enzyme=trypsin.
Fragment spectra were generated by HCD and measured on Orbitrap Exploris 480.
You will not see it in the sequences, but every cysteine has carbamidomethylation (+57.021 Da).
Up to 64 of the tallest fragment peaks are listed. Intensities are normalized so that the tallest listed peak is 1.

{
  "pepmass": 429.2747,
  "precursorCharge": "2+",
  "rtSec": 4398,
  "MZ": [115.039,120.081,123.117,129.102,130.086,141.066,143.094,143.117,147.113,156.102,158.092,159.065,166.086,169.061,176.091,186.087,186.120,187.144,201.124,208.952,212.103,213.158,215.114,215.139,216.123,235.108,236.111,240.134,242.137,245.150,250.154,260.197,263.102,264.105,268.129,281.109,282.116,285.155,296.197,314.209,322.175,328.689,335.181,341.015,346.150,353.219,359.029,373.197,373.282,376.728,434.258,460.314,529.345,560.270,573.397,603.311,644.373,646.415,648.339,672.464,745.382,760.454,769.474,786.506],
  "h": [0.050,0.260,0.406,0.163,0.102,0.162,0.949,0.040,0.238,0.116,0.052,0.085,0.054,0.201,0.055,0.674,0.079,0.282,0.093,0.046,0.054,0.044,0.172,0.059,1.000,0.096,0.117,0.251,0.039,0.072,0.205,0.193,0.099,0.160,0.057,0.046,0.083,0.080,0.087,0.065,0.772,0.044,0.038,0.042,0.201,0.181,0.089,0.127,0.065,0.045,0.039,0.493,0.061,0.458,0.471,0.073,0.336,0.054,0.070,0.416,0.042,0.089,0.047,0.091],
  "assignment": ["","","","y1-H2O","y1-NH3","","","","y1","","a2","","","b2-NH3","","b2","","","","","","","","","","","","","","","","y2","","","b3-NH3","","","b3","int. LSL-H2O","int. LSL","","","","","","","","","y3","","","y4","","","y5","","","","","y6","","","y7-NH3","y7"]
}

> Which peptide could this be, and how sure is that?
ANVLSLLK
Estimated confidence: 99%

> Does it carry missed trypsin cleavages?
No missed cleavages.

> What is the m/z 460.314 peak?
m/z 460.314: y4, the last 4 residues (SLLK), charge 1+.

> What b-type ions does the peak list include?
b2 and b3.

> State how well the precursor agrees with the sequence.
Computed m/z 429.2764, giving -3.9 ppm error.